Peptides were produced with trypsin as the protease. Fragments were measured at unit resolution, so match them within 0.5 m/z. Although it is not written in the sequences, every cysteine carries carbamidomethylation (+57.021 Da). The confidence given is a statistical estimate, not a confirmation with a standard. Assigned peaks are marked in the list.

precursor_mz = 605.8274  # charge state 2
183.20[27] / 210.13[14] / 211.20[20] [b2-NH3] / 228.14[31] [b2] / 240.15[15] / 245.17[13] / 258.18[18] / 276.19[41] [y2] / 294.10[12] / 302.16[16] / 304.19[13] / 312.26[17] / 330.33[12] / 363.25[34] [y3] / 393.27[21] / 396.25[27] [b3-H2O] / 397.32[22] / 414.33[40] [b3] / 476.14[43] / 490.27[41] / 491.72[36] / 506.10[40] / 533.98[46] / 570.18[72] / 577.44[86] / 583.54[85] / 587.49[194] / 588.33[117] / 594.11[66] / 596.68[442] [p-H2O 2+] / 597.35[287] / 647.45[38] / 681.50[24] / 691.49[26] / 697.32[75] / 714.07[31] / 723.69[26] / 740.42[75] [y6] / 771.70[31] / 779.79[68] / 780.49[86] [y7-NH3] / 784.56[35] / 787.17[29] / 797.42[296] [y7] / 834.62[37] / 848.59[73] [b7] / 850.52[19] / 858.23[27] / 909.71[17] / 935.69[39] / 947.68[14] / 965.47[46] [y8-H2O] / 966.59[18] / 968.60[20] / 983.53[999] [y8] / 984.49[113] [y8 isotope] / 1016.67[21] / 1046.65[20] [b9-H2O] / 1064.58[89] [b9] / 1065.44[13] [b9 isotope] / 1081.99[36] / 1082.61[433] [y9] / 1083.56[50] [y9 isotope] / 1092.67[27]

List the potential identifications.
KVWGTYLSEK
Match confidence: 99%
Other possibilities: none